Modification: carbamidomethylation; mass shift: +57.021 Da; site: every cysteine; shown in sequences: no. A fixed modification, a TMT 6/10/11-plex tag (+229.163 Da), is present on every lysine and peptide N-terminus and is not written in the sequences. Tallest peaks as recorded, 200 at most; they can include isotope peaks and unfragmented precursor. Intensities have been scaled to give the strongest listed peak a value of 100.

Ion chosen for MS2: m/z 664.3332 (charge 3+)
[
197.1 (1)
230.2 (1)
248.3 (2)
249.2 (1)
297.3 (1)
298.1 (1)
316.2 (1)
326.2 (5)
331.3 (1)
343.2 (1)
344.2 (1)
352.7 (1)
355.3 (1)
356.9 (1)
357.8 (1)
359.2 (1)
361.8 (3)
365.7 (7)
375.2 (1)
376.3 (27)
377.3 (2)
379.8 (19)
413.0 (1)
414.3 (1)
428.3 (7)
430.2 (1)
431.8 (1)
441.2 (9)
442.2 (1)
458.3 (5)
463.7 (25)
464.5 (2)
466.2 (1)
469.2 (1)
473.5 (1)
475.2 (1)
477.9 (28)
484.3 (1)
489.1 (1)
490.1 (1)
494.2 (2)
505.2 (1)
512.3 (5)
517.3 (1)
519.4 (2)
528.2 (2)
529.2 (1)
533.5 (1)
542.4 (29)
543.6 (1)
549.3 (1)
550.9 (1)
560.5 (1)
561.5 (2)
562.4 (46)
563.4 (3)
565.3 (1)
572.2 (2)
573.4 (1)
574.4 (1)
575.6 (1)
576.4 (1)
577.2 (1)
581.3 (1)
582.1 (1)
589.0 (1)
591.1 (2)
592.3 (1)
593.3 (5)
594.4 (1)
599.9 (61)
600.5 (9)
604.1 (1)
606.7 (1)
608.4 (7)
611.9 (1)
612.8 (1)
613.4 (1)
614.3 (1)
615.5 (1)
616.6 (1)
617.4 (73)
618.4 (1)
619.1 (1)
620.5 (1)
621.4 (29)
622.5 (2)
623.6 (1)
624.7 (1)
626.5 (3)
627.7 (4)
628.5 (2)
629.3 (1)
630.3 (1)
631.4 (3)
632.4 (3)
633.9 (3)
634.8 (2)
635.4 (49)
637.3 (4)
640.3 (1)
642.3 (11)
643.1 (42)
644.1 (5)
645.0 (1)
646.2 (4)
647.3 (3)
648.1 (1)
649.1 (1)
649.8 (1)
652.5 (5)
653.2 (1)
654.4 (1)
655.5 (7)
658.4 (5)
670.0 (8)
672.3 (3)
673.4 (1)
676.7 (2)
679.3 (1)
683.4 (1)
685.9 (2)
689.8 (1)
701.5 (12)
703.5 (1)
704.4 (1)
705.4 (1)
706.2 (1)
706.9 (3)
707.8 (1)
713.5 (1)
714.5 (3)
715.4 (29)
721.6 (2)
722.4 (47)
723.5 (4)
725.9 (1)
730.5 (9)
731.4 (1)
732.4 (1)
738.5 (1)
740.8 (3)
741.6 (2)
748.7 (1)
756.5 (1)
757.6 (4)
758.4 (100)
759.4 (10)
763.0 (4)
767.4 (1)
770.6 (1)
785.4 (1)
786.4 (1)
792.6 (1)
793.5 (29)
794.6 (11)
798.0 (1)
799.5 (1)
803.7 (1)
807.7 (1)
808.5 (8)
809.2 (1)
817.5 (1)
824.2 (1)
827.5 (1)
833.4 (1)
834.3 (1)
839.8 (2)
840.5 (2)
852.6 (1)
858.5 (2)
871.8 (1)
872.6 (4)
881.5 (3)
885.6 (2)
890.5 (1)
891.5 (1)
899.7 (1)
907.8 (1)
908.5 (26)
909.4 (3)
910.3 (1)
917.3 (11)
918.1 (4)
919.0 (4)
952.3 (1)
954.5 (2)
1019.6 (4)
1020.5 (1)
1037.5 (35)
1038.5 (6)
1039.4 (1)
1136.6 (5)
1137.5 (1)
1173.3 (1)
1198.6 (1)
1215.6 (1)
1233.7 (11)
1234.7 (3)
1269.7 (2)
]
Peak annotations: b4 at 758.4 | y8²⁺ at 617.4 | b8²⁺ at 599.9 | b9²⁺ at 635.4 | y3 at 722.4 | y2 at 562.4 | y6 at 1037.5 | b10²⁺ at 715.4 | b3 at 621.4 | y4 at 793.5 | b7²⁺ at 542.4 | b6²⁺ at 477.9 | y1 at 376.3 | y5 at 908.5 | b4²⁺ at 379.8 | y8 at 1233.7 | y4 isotope at 794.6 | b4 isotope at 759.4 | a4 at 730.5 | b2-NH3 at 441.2 | b11²⁺ at 808.5 | b5²⁺ at 428.3 | y6 isotope at 1038.5 | a3 at 593.3 | b2 at 458.3 | y7 at 1136.6 | y6-H2O at 1019.6 | y3 isotope at 723.5 | y2 isotope at 563.4 | y5 isotope at 909.4 | y3²⁺ at 361.8 | y8 isotope at 1234.7 | b3 isotope at 622.5 | b9 at 1269.7 | y1 isotope at 377.3 | b2-NH3 isotope at 442.2 | y7 isotope at 1137.5 | y6-H2O isotope at 1020.5
Leading candidate: NNYHPVEDACWK
Confidence: 99%
PTMs: only the fixed ones
Monoisotopic mass: 1989.9773 Da
Error: +0.2 ppm
Backbone bonds with an ion: 10 of 11
Protein: DNA ligase 1 (LIG1, P18858)
Species: Homo sapiens
Precursor neutral mass: 1989.978 Da
Order taken from the database: N1-N2

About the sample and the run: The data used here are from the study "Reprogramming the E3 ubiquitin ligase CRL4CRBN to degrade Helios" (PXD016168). Sample from Homo sapiens. Sample conditions: run type: fraction series; strain: Jurkat; material: cells; health: T-cell acute lymphoblastic leukemia cell line; time: 4 hours; tmt channels: vehicle (DMSO) x3, ALV1 1 µM, ALV2 1 µM; fraction: 23. The peptides come from proteins digested with trypsin. Spectra were recorded on Orbitrap Fusion Lumos using CID fragmentation. MS2 resolution: low (0.5 m/z tolerance).